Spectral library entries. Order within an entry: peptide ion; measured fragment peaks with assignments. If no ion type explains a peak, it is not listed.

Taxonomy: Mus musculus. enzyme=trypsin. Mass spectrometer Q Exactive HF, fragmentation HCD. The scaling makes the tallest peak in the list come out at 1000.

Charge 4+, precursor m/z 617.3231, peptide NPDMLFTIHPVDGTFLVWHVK
120.081	1000 <F immonium>
668.388	433 <y5>
569.320	430 <y4>
110.072	357 <H immonium>
423.214	213 <int. VWH>
781.473	209 <y6>
383.240	180 <y3>
324.145	135 <int. WH>
212.103	132 <b2>
159.092	101 <W immonium>
147.113	92 <y1>
237.135	91 <int. HV>
195.076	88 <b2-NH3>
334.697	74 <y5^2>
246.181	72 <y2>
213.087	72 <int. PD>
522.283	66 <int. VWHV>
458.168	65 <b4>
760.865	62 <b14-H2O^2>
219.079	60 <int. DM-CO>
699.385	60 <y12^2>
184.108	57 <a2>
247.075	56 <int. DM>
310.102	56 <b3-NH3>
391.240	54 <y6^2>
130.086	54 <y1-NH3>
928.541	53 <y7>
499.267	51 <int. FTIH>
352.197	48 <int. TIH>
Posterior probability: 99%